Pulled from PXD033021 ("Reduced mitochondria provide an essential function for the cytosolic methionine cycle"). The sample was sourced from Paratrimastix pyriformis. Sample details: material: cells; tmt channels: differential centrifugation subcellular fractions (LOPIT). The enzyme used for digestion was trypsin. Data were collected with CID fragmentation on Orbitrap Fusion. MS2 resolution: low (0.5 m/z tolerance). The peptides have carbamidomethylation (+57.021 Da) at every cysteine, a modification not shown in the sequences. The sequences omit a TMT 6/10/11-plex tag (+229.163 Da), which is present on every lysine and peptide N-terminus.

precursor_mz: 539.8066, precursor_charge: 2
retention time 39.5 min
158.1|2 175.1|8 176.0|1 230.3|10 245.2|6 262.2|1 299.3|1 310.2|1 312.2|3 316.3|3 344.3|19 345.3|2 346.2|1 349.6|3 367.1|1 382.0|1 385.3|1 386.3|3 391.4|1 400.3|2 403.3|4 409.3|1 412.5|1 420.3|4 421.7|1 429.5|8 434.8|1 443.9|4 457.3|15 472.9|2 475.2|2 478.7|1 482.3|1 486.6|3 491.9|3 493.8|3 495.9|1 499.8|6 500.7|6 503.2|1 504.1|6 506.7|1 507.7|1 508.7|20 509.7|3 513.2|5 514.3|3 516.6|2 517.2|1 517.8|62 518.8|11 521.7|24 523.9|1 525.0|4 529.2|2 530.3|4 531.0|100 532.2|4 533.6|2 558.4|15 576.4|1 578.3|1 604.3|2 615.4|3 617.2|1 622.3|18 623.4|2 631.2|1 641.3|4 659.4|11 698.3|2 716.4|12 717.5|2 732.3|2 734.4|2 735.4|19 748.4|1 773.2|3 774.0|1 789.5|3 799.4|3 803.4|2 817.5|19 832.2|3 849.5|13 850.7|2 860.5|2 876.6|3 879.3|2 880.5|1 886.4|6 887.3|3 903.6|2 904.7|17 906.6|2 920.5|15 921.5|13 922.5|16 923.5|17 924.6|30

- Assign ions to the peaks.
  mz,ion
175.1,y1
420.3,y4
622.3,y6
735.4,y7
344.3,b1
457.3,b2
558.4,b3
659.4,b4
716.4,b5
817.5,b6
158.1,y1-NH3
245.2,y2-NH3
403.3,y4-NH3
799.4,b6-H2O
316.3,a1
789.5,a6
531.0,precursor-H2O^2
623.4,y6+i
717.5,b5+i

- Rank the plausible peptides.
  NLTTGTSR
Chance of being right: 99%
Next best: none

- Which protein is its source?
  WWE domain-containing protein (PAPYR_11311, A0ABQ8U887), residues 161 to 168.